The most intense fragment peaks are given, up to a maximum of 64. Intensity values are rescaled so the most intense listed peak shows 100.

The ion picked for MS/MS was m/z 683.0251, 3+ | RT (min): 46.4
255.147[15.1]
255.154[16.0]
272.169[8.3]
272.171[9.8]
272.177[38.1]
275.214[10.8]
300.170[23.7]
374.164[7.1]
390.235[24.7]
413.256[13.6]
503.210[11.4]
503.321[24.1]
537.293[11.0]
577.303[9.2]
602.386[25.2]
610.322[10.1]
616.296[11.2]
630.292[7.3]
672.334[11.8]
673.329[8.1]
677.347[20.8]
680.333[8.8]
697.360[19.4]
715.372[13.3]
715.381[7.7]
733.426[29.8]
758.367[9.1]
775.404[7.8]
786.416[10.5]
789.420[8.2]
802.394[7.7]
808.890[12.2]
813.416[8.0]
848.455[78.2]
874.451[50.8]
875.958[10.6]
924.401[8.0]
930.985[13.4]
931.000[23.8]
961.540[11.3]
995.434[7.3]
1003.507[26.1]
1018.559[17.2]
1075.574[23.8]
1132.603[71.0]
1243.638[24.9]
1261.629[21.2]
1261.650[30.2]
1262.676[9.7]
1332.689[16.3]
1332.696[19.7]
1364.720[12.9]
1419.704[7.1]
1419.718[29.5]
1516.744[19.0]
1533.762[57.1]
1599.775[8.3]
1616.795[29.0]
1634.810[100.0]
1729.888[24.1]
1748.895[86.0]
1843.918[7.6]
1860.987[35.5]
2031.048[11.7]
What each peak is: 390.24 y3+ +DKK | 503.32 y4+ +I | 602.39 y5+ +V | 733.43 y6+ +M | 848.46 y7+ +D | 961.54 y8+ +L | 1018.56 y9+ +G | 1075.57 y10+ +G | 1132.60 y11+ +G | 1261.65 y12+ +E | 1332.69 y13+ +A | 1419.72 y14+ +S | 1533.76 y15+ +N | 1634.81 y16+ +T | 874.45 y17++ +I | 1860.99 y18+ +L | 930.99 y18++ | 300.17 b2+ +WL | 413.26 b3+ +I | 715.38 b6+ +TNS | 786.42 b7+ +A | 1243.64 y12-H2O+ | 1516.74 y15-NH3+ | 1616.80 y16-H2O+ | 1729.89 y17-H2O+ | 697.36 b6-H2O+ | 272.18 a2+ | 677.35 parent-NH3+++
Peptide call: WLITNSAEGGGLDMVIDKK
Certainty: confident
Alternative assignments: none found
PTMs: none
Formula: C90H147N23O29S
Monoisotopic mass: 2046.0456 Da
Precursor mass error: +3.9 ppm
Share of listed intensity explained: 64%
Residues whose order the peaks leave open: D17-K19

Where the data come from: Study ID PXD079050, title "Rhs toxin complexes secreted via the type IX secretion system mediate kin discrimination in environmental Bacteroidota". This one is from Chryseobacterium nematophagum. The sample: material: culture supernatant (secreted proteins); genotype: wild type; time: overnight culture; extract: TCA precipitation. The proteins had been digested by trypsin. Run on timsTOF HT.